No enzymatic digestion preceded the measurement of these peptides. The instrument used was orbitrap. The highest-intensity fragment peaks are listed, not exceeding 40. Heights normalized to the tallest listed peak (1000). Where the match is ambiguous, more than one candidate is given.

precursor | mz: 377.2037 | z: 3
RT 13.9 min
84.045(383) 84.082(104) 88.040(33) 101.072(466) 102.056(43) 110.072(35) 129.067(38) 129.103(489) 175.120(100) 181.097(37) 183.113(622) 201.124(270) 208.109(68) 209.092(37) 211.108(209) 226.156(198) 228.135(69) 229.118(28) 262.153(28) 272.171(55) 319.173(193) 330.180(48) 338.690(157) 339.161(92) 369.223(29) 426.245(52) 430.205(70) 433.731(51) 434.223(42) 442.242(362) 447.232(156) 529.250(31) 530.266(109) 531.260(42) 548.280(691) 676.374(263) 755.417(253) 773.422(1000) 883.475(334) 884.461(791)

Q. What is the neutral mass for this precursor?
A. 1128.589 Da, found by subtracting 1.00728 from the m/z and multiplying the difference by 3.

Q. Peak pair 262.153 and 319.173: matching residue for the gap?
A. Gap of 57.020 observed, consistent with residue mass 57.021 for glycine (G).

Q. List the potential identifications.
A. EVQPKTQGSR 99%

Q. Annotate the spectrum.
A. 175.120 -> y1 | 262.153 -> y2 | 319.173 -> y3 | 447.232 -> y4 | 548.280 -> y5 | 676.374 -> y6 | 338.690 -> y6²⁺ | 773.422 -> y7 | 229.118 -> b2 | 430.205 -> y4-NH3 | 530.266 -> y5-H2O | 531.260 -> y5-NH3 | 330.180 -> y6-NH3²⁺ | 755.417 -> y7-H2O | 883.475 -> y8-H2O | 884.461 -> y8-NH3 | 442.242 -> y8-H2O²⁺ | 211.108 -> b2-H2O | 102.056 -> a1 | 201.124 -> a2 | 226.156 -> internal-PK | 228.135 -> internal-VQ | 84.045 -> E-H2O immonium | 84.082 -> K-NH3 immonium | 101.072 -> Q immonium